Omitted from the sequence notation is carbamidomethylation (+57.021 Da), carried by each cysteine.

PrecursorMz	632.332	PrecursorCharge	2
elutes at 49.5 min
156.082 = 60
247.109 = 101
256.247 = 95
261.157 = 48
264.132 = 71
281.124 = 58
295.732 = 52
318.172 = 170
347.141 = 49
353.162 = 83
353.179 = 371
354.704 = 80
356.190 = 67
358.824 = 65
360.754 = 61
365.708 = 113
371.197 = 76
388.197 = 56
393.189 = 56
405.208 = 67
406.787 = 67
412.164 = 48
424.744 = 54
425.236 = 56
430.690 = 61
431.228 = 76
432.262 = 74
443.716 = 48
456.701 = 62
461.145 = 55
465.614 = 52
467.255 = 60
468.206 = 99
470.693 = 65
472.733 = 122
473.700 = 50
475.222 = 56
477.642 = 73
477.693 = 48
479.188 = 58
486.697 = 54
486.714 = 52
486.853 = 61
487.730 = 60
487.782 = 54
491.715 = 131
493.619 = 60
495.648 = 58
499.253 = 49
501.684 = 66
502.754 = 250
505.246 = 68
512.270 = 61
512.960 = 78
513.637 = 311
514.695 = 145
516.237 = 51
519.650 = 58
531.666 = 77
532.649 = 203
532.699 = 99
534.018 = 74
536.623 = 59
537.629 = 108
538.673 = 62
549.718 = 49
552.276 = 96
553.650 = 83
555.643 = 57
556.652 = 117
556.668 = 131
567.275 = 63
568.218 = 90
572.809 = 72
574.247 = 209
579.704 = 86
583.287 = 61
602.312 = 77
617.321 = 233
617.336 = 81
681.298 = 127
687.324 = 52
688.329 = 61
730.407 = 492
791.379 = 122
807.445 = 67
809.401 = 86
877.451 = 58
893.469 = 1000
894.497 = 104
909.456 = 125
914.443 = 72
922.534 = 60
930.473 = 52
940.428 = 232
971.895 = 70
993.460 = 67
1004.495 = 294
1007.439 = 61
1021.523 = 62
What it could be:
#1 ELQYIDAIGNK [99%]
Mods: none
Elemental formula: C56H90N14O19
Explained intensity: 32%
Bonds covered: 6 of 10
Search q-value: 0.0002
Source protein: BAR/IMD domain-containing adapter protein 2 (BAIAP2, Q5EAD0)
Taxon: Bos taurus
Precursor neutral mass: 1262.649 Da
Order not fixed by the main ion series: E1-L2, D6-I8, N10-K11
Assignments:
261.157 y2+
318.172 y3+
353.179 b3-H2O+
356.190 internal AIGN
365.708 y7++
371.197 b3+
405.208 internal LQY
502.754 y9-NH3++
516.237 b4-H2O+
617.321 y6+
730.407 y7+
893.469 y8+
1004.495 y9-NH3+
1021.523 y9+

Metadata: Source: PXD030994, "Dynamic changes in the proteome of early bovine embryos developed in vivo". In terms of species, the sample is from Bos taurus. Proteolysis was carried out with trypsin. What were the spectra measured on? timsTOF Pro.